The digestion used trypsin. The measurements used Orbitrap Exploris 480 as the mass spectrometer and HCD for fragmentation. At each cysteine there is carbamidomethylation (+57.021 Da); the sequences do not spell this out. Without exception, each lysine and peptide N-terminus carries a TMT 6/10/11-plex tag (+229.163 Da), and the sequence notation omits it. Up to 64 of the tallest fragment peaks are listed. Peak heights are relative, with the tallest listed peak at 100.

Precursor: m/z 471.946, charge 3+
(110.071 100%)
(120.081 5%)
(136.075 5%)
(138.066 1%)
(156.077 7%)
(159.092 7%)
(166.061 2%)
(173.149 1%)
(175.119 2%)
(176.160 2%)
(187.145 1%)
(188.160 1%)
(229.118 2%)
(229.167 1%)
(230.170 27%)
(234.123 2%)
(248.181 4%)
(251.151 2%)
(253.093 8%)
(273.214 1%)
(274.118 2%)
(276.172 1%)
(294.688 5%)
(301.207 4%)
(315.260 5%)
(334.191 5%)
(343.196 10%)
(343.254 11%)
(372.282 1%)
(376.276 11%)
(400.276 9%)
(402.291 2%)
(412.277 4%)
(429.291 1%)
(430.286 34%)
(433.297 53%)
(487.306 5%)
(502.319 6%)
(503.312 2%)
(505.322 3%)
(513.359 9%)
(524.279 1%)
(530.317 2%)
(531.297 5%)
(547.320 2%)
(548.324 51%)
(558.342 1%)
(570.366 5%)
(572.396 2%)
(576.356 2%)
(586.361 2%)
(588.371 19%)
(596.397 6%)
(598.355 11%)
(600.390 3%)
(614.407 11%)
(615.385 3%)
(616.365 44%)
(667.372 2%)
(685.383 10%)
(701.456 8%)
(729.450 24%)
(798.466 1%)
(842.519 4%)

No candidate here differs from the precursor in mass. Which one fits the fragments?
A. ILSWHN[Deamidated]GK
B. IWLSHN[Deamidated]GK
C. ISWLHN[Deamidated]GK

It's C: ISWLHN[Deamidated]GK. Matches (b and y ions) = 7 for A, 7 for B and 10 for C.

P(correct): 99%
Peak annotations:
110.071,imm H
159.092,imm W
230.170,intact tag
251.151,int. LH
253.093,int. HN[Deamidated]
274.118,int. SW
315.260,a1
343.196,y4++
343.254,b1
376.276,y1
402.291,a2
412.277,b2-H2O
430.286,b2
433.297,y2
530.317,y3-H2O
531.297,y3-NH3
548.324,y3
588.371,a3
598.355,b3-H2O
616.365,b3
667.372,y4-H2O
685.383,y4
701.456,a4
729.450,b4
798.466,y5